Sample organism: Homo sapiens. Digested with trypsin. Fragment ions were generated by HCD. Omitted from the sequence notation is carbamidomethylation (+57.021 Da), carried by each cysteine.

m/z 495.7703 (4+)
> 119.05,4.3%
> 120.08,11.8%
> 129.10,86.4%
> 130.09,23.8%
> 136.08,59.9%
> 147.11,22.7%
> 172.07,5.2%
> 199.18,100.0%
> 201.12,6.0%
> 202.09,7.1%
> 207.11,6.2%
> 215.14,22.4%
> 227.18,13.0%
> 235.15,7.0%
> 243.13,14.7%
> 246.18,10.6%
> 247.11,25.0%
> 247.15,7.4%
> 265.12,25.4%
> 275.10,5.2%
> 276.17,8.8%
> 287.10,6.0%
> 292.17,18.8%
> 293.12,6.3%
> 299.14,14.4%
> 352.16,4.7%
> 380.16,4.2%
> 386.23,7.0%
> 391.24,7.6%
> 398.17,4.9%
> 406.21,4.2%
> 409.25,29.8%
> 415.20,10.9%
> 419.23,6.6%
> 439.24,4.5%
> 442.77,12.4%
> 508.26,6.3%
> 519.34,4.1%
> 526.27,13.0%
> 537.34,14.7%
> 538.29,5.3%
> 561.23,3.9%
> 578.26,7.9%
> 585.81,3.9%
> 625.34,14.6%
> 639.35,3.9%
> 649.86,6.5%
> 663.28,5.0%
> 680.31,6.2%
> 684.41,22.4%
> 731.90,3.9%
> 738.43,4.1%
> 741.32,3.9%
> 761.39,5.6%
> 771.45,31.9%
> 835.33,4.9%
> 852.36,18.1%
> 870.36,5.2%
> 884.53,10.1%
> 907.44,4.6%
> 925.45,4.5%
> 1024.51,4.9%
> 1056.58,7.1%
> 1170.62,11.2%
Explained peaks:
147.11 → y1
246.18 → y2
409.25 → y3
537.34 → y4
684.41 → y5
771.45 → y6
386.23 → y6++
884.53 → y7
442.77 → y7++
1056.58 → y9
1170.62 → y10
585.81 → y10++
649.86 → y11++
227.18 → b2
129.10 → y1-H2O
130.09 → y1-NH3
391.24 → y3-H2O
519.34 → y4-H2O
199.18 → a2
172.07 → int. NG
201.12 → int. LS
215.14 → int. IE-CO
243.13 → int. IE
265.12 → int. EY-CO
275.10 → int. EY-H2O
276.17 → int. FK
287.10 → int. NGD
292.17 → int. YK
293.12 → int. EY
415.20 → int. KNGD
439.24 → int. FKY
526.27 → int. SFKY
120.08 → imm(F)
136.08 → imm(Y)
ID: LIEYYKNGDLSFKYVK
P(correct): 99%
Mods: none
Theoretical neutral mass: 1979.0404 Da
Intensity explained: 76%
Bond coverage: 11 of 15
Protein match: Glucosamine-6-phosphate deaminase 1 (GNPDA1, P46926)
Residues: 52-67
Protein's organism: Homo sapiens
Measured neutral mass: 1979.052 Da
Residues whose order the peaks leave open: E3-Y5, G8-D9